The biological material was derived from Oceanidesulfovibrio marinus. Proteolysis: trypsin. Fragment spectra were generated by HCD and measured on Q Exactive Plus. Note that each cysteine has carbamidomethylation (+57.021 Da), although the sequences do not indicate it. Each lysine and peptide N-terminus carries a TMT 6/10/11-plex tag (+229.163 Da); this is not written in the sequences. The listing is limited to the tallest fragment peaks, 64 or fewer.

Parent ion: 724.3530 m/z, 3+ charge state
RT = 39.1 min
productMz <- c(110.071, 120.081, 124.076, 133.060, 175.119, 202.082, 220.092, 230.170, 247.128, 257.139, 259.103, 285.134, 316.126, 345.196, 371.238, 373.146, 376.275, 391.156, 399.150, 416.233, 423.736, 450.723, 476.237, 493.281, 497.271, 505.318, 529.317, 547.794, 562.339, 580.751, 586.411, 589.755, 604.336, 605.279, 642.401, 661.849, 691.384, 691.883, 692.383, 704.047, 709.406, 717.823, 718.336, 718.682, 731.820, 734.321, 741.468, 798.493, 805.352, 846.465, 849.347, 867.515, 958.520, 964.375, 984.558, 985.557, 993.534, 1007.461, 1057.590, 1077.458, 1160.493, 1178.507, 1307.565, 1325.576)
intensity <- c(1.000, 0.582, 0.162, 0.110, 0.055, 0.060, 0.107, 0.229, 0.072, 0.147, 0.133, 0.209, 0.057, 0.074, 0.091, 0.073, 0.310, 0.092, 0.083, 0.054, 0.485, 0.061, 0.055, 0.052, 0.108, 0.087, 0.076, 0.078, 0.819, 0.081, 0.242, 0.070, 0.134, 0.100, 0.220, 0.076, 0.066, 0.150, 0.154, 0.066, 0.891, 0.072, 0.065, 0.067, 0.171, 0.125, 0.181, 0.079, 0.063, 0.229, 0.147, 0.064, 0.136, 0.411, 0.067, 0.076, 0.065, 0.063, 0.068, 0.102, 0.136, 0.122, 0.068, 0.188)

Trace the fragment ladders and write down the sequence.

Since the precursor at m/z 724.3530 has charge 3+, its neutral mass is 2170.037 Da.

From a start of water plus a proton (19.018), the y ions read from the C-terminal end:
y1 376.275: +357.257 = K(+229.16)
y2 505.318: +129.043 = E
y3 562.339: +57.021 = G
y4 709.406: +147.067 = F
y5 846.465: +137.059 = H
y6 993.534: +147.069 = F
Delta mass, final y ion to intact peptide (MH+): 1177.51 = an unread stretch

Reading the b ions from the N-terminus, with a proton (1.007) as the start:
b1 345.196: +344.189 = D with the terminal +229.16
b2 476.237: +131.041 = M
b3 605.279: +129.042 = E
b4 734.321: +129.042 = E
b5 849.347: +115.026 = perhaps D
b6 964.375: +115.028 = D
b7 1077.458: +113.083 = L/I
b8 1178.507: +101.049 = T
b9 1325.576: +147.069 = F

Sequence with mass gaps: DMEE[115.026]DLTFHFGEK. L = Leu or Ile.

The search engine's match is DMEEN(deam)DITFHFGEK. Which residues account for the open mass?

- N(deam): calculated 115.027, observed 115.026
Total: 2170.029 Da calculated, 2170.037 Da from the precursor.

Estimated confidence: very high, 99%
Fragment matches:
m/z 376.275: y1
m/z 505.318: y2
m/z 562.339: y3
m/z 709.406: y4
m/z 846.465: y5
m/z 423.736: y5++
m/z 993.534: y6
m/z 497.271: y6++
m/z 547.794: y7++
m/z 604.336: y8++
m/z 661.849: y9++
m/z 345.196: b1
m/z 476.237: b2
m/z 605.279: b3
m/z 734.321: b4
m/z 849.347: b5
m/z 964.375: b6
m/z 1077.458: b7
m/z 1178.507: b8
m/z 1325.576: b9
m/z 731.820: b10++
m/z 805.352: b11++
m/z 692.383: y4-NH3
m/z 1160.493: b8-H2O
m/z 1307.565: b9-H2O
m/z 257.139: internal FH-CO
m/z 285.134: internal FH
m/z 110.071: imm(H)
m/z 120.081: imm(F)
m/z 230.170: tag ion